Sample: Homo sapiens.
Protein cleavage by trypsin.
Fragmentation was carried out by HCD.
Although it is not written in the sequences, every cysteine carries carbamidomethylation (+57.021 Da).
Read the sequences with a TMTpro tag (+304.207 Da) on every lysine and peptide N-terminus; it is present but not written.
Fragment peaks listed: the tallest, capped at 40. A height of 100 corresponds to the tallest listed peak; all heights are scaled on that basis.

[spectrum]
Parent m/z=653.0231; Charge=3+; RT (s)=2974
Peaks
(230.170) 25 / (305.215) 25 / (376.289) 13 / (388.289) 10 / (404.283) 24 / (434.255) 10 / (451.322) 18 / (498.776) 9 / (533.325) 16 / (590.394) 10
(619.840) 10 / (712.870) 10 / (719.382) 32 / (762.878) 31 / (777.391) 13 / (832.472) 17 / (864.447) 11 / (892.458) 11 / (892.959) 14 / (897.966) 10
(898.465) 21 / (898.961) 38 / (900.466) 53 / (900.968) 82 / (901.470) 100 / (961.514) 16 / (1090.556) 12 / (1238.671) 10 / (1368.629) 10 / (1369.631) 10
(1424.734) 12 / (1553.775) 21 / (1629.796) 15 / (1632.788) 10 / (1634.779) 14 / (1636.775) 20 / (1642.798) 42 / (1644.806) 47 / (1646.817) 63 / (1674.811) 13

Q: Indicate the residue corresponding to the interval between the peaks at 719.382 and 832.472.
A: The two peaks differ by 113.090; this matches leucine or isoleucine (L/I), residue mass 113.084.

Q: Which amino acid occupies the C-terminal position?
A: K = lysine.

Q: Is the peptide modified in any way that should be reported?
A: No, there is none to report.

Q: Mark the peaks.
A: whole tag at 305.215; a1 at 376.289; b1 at 404.283; y4^2 at 434.255; y1 at 451.322; y5^2 at 498.776; b2 at 533.325; y2-NH3 at 590.394; y7^2 at 619.840; y9^2 at 712.870; b4 at 719.382; y10^2 at 777.391; b5 at 832.472; b6 at 961.514; b7 at 1090.556; y7 at 1238.671; y9 at 1424.734; y10 at 1553.775

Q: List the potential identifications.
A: VEGELEEMERK
P(correct): 99%

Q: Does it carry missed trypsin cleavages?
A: Missed sites: 1, after R10.